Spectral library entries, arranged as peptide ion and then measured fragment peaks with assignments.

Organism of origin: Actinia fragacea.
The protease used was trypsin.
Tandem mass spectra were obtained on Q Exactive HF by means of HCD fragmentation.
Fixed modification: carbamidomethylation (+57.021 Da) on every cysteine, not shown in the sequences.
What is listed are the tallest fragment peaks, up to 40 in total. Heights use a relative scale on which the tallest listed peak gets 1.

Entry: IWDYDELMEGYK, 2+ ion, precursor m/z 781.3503
105.066=0.74;120.081=0.17;130.065=0.16;132.081=0.16;141.103=0.91;147.113=0.22 = y1;
159.092=0.38 = immonium W;169.134=0.66;187.087=0.18;197.129=0.94;212.103=0.19;213.033=0.23;
220.075=0.18;245.077=0.16;248.070=0.58;248.161=0.30;272.176=0.51 = a2;288.135=0.16;
300.171=0.25 = b2;302.115=0.21;310.213=0.38;367.198=0.26 = y3;398.182=0.24;415.202=0.16 = b3;
444.192=0.23;496.240=0.19 = y4;607.309=0.56;627.282=0.26 = y5;740.365=0.17 = y6;757.330=0.43;
869.409=0.20 = y7;984.435=0.28 = y8;1004.485=1.00;1033.516=0.24;1117.576=0.33;1118.586=0.36;
1147.494=0.35 = y9;1262.525=0.79 = y10;1313.690=0.29;1448.606=0.17 = y11
Conf.: almost certain

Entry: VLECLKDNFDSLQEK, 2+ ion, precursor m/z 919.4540
101.072=0.21 = immonium Q;129.103=0.67 = y1-H2O;130.087=0.25 = y1-NH3;136.076=0.44;147.113=0.44 = y1;185.165=0.71 = a2;
213.160=0.78 = b2;258.145=0.41 = y2-H2O;276.102=0.32;276.156=0.48 = y2;290.081=0.22 = int(EC);342.202=0.30 = b3;
373.154=0.40;386.203=0.29 = y3-H2O;387.188=0.36 = y3-NH3;389.149=0.41;403.165=0.23 = int(LEC);404.215=0.36 = y3;
486.201=0.33;502.233=0.35 = b4;517.300=0.27 = y4;599.248=0.36;604.331=0.67 = y5;701.321=0.39;
719.358=0.19 = y6;748.858=0.52 = y12^2;804.375=0.27 = y13-H2O^2;809.351=0.26;813.377=0.66 = y13^2;858.442=0.23 = b7;
869.923=0.29 = y14^2;910.948=0.41 = prec-NH3^2;980.467=0.47 = y8;993.427=0.23;1095.495=1.00 = y9;1223.591=0.81 = y10;
1234.576=0.30 = b10;1279.551=0.25;1336.674=0.44 = y11;1496.704=0.26 = y12
Conf.: almost certain

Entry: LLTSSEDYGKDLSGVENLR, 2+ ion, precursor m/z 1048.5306
116.501=0.14;116.557=0.21;116.612=0.11;175.119=0.30 = y1;199.181=0.45 = a2;227.176=0.52 = b2;
328.224=0.18 = b3;397.244=0.13 = b4-H2O;402.247=0.27 = y3;419.141=0.10 = int(SSED);520.189=0.21;531.289=0.30 = y4;
561.285=0.17;675.854=0.16 = y12^2;687.378=0.40 = y6;733.368=0.10 = y13^2;746.356=0.20 = b7;774.411=0.57 = y7;
841.406=0.18 = y15^2;841.909=0.21 = y15^2 13C;884.921=0.36 = y16^2;887.495=0.60 = y8;926.446=0.10 = y17-H2O^2;926.941=0.20 = y17-NH3^2;
935.445=0.88 = y17^2;987.449=0.10;991.988=0.25 = y18^2;995.960=0.12;1002.522=0.86 = y9;1039.524=0.32 = prec-H2O^2;
1040.025=0.64 = prec-NH3^2;1130.615=0.31 = y10;1187.637=1.00 = y11;1209.560=0.18 = b11;1350.701=0.66 = y12;1465.725=0.40 = y13;
1594.766=0.23 = y14;1681.803=0.18 = y15;1768.834=0.17 = y16;1869.887=0.16 = y17
Conf.: almost certain